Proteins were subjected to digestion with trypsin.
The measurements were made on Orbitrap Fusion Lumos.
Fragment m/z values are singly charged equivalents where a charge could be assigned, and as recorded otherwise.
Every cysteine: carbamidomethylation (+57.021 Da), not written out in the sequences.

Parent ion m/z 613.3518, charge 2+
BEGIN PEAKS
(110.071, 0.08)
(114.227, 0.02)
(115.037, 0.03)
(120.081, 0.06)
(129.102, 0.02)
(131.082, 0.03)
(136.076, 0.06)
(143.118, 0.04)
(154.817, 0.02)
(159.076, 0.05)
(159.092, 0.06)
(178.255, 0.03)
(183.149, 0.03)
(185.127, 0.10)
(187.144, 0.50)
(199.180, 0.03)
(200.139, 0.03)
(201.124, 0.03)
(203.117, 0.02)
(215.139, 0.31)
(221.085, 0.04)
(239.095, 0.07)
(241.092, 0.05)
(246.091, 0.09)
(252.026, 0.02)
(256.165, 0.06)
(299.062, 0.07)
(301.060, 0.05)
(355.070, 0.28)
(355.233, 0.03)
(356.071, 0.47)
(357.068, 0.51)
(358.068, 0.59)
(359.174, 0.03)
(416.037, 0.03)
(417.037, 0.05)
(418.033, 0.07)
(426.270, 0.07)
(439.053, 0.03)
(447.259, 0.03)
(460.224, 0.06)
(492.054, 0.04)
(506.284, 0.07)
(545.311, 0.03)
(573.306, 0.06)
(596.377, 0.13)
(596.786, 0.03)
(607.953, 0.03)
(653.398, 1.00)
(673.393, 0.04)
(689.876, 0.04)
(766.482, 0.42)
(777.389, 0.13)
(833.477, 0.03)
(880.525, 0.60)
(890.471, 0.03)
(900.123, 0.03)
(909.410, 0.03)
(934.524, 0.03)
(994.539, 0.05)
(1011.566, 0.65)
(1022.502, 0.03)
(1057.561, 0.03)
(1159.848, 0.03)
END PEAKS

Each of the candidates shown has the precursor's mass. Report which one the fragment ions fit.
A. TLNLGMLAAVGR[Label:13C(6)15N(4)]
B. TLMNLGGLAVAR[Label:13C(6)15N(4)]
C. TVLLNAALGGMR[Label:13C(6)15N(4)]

B, TLMNLGGLAVAR[Label:13C(6)15N(4)]. Matched b and y ions per candidate: 5 for A, 13 for B and 2 for C.

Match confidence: near certain
Labelled peaks:
- 185.127: y1
- 187.144: a2
- 215.139: b2
- 246.091: MN internal
- 256.165: y2
- 355.233: y3
- 359.174: LMN internal
- 426.270: y4
- 460.224: b4
- 506.284: y10^2+
- 545.311: a5
- 573.306: b5
- 596.377: y6
- 653.398: y7
- 766.482: y8
- 880.525: y9
- 994.539: y10-17
- 1011.566: y10